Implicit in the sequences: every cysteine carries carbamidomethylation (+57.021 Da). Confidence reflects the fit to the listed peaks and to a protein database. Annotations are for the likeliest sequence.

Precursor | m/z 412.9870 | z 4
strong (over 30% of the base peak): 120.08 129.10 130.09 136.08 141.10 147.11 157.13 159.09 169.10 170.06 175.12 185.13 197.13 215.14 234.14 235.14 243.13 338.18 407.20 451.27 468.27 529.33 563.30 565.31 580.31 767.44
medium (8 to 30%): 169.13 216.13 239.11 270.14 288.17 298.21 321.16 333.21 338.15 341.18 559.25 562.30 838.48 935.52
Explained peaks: 147.11 -> y1 +K; 234.14 -> y2 +S; 333.21 -> y3 +V; 529.33 -> y5 +PV; 767.44 -> y7 +TH; 838.48 -> y8 +A; 935.52 -> y9 +P; 468.27 -> y9++; 185.13 -> b2 +AL; 298.21 -> b3 +L; 129.10 -> y1-H2O; 130.09 -> y1-NH3; 216.13 -> y2-H2O; 157.13 -> a2; 270.14 -> internal-PAT; 407.20 -> internal-PATH
Rank 1: ALLESSLPATHPVVSK
P(correct): 99%
PTMs: none
Chemical formula: C74H125N19O23
Mass error: -0.4 ppm
Matched intensity: 40%
Backbone bonds with an ion: 9 of 15
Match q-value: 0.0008
Termini: one end was not made by the enzyme
Order not shown by the fragments: A1-L2, E4-L7, T10-H11, P12-V13

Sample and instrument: Cleaved with trypsin. Mass spectrometer: Q Exactive Plus.